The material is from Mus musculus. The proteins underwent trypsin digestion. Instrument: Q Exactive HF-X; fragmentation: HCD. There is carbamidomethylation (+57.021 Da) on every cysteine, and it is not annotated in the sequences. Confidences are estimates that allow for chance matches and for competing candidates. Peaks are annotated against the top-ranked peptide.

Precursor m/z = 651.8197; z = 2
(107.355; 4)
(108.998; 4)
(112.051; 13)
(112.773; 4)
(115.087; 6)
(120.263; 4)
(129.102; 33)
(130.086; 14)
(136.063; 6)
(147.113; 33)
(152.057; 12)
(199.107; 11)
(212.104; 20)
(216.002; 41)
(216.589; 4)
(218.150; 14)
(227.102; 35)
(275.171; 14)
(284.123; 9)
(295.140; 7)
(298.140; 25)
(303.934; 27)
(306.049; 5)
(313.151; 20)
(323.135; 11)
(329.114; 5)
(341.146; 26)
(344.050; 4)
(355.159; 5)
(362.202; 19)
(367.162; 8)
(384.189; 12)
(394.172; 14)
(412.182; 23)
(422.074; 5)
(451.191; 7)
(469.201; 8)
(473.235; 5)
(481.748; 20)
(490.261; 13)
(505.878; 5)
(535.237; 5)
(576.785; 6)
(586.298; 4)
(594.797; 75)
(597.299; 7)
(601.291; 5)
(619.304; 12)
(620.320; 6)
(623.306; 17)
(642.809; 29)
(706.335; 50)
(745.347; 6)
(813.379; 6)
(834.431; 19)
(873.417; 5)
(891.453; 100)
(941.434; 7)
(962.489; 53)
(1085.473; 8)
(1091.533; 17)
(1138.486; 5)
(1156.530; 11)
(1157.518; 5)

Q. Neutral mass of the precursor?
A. It comes to 1301.625 Da, via (m/z − 1.00728) × 2.

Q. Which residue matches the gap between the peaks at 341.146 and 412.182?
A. Gap of 71.036 observed, consistent with residue mass 71.037 for alanine (A).

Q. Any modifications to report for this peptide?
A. Nope.

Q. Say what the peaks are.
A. 147.113 = y1; 218.150 = y2; 275.171 = y3; 362.202 = y4; 490.261 = y5; 619.304 = y6; 706.335 = y7; 834.431 = y8; 891.453 = y9; 962.489 = y10; 481.748 = y10++; 1091.533 = y11; 594.797 = y12++; 623.306 = y13++; 212.104 = b3; 341.146 = b4; 412.182 = b5; 469.201 = b6; 597.299 = b7; 813.379 = b9; 941.434 = b10; 1156.530 = b13; 129.102 = y1-H2O; 130.086 = y1-NH3; 473.235 = y5-NH3; 601.291 = y6-H2O; 323.135 = b4-H2O; 394.172 = b5-H2O; 451.191 = b6-H2O; 313.151 = a4; 384.189 = a5; 642.809 = p-H2O++; 199.107 = internal PE-CO; 227.102 = internal PE; 284.123 = internal GPE; 298.140 = internal PEA; 355.159 = internal GPEA

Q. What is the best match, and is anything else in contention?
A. GGPEAGKSEQSGAK
Certainty: almost certain

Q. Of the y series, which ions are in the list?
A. y1, y2, y3, y4, y5, y6, y7, y8, y9, y10, y11, y12 and y13.

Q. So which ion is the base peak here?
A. mz=891.453; ion=y9; description=the last 9 residues (GKSEQSGAK), charge 1+

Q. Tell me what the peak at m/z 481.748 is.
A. The peak at m/z 481.748 is assigned to y10++, which represents the last 10 residues (AGKSEQSGAK), charge 2+.